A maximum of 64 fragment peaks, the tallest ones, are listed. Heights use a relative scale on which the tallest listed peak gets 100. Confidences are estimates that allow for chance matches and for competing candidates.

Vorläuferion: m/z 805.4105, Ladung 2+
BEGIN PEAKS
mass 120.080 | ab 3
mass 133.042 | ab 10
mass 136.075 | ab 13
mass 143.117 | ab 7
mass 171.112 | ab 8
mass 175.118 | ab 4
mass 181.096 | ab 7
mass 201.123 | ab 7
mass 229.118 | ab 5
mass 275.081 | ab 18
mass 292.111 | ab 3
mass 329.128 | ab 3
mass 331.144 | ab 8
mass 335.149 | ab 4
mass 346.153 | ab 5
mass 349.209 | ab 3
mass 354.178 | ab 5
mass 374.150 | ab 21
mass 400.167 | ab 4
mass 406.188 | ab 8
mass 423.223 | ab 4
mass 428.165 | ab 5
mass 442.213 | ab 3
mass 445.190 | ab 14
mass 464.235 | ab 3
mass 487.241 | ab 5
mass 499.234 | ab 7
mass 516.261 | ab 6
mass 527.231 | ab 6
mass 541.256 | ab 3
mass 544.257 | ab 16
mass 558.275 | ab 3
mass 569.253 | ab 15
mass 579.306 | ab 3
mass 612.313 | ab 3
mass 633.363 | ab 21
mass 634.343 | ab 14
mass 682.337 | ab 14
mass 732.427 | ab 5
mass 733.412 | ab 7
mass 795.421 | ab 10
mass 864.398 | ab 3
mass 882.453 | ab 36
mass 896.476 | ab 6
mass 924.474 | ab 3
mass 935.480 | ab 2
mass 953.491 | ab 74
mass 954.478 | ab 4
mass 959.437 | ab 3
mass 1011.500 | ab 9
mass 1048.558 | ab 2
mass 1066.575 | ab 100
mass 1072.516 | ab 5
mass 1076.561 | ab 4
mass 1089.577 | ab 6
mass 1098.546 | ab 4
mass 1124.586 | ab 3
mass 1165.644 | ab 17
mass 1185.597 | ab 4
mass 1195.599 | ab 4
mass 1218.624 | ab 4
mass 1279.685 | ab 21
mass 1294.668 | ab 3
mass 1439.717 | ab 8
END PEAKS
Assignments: y9 at 1066.575, y8 at 953.491, y7 at 882.453, int. VC(+57.02)N at 374.150, y11 at 1279.685, int. C(+57.02)N at 275.081, y10 at 1165.644, b5 at 544.257, y4 at 569.253, y5 at 682.337, b4 at 445.190, Y immonium at 136.075, y6 at 795.421, C(cam) immonium at 133.042, y12 at 1439.717, b3 at 331.144, b2 at 171.112, y3 at 406.188, a2 at 143.117, int. SL at 201.123, b5-NH3 at 527.231, a5 at 516.261, b4-NH3 at 428.165, y1 at 175.118, y2 at 335.149, y8-H2O at 935.480, y9-H2O at 1048.558
Possible peptides:
- AVC(+57.02)NVIASLLYAC(+57.02)R: 99%
Modified residues: carbamidomethylation on C3 and carbamidomethylation on C13 | Chemical formula: C69H116N20O20S2 | Precursor error: -3.2 ppm | Matched intensity: 72% | Bond coverage: 12 of 13 | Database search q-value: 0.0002 | Measured neutral mass: 1608.806 Da

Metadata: Sample: Mus musculus. Sample conditions: material: liver; extract: carbamyl-lysine peptide immunoenrichment. Digested with trypsin. Which instrument and fragmentation? Orbitrap Fusion Lumos and HCD.